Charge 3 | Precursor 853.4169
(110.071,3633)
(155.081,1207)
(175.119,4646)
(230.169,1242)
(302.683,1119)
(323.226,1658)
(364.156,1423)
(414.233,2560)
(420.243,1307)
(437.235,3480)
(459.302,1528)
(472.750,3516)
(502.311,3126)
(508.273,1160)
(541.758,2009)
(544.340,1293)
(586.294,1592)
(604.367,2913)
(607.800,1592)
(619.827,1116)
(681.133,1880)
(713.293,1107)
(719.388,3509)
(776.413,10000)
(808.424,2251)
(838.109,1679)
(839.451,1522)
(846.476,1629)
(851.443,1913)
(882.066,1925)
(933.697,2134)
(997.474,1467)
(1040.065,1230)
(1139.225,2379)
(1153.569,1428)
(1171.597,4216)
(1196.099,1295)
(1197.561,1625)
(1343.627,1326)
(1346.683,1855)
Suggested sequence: [TMTpro]-DALDGPAAEAEPEHSFDGLR[Deamidated]R (0.40) or another sequence or form (0.60)
Labelled peaks: {"y1 +R": 175.119, "y4 +GLR[Deamidated]": 502.311, "y7 +SFD": 851.443, "y10²⁺ +PEH": 607.800, "y11 +E": 1343.627, "b1 +[TMTpro]-D": 420.243, "b3 +AL": 604.367, "b4 +D": 719.388, "b5 +G": 776.413, "y10-NH3": 1197.561, "internal GP": 155.081, "internal PEHSFD": 713.293, "immonium H": 110.071}

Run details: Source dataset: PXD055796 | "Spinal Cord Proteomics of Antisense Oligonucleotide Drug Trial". Derived from Homo sapiens. Sample details: run type: fraction series; material: spinal cord tissue; extract: high-pH reversed-phase peptide fraction; fraction: 25. Protease used: trypsin. Instrument: Orbitrap Astral (fragmentation by HCD).